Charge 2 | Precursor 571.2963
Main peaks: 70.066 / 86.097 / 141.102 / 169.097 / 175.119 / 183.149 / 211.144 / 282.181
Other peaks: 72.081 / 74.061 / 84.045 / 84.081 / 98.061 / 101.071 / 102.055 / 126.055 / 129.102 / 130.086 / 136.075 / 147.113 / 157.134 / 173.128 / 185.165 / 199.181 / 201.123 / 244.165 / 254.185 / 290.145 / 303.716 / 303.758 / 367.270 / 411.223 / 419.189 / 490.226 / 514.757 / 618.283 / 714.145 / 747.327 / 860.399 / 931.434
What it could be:
  LPAIEQAEDR (confidence 99%)
Modified residues: none
Monoisotopic mass: 1140.5775 Da
Mass error: +0.5 ppm
Matched intensity: 80%
Bond coverage: 9 of 9
From protein: Carbamoyl phosphate synthase large chain (carB, A0ABM9MYW1)
Position in protein: 120-129
Measured neutral mass: 1140.578 Da
Peak assignments: y(1) at 175.119, y(2) at 290.145, y(3) at 419.189, y(4) at 490.226, y(5) at 618.283, y(6) at 747.327, y(9) 2+ at 514.757, b(2) at 211.144, b(3) at 282.181, a(2) at 183.149, a(3) at 254.185, int PA-CO at 141.102, int PA at 169.097, int PAIE at 411.223, immonium P at 70.066, immonium E-H2O at 84.045, immonium L/I at 86.097, immonium Q at 101.071, immonium E at 102.055

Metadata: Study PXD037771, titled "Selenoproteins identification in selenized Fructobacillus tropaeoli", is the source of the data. The sample is from Fructobacillus tropaeoli. Recorded for this sample: strain: CRL 2034; material: cell-free extract; medium: MRSf; time: 24 h growth; extract: size-exclusion chromatography selenium peak fraction, trypsin digest. Digestion enzyme: trypsin. Instrument and fragmentation method: Q Exactive HF, HCD.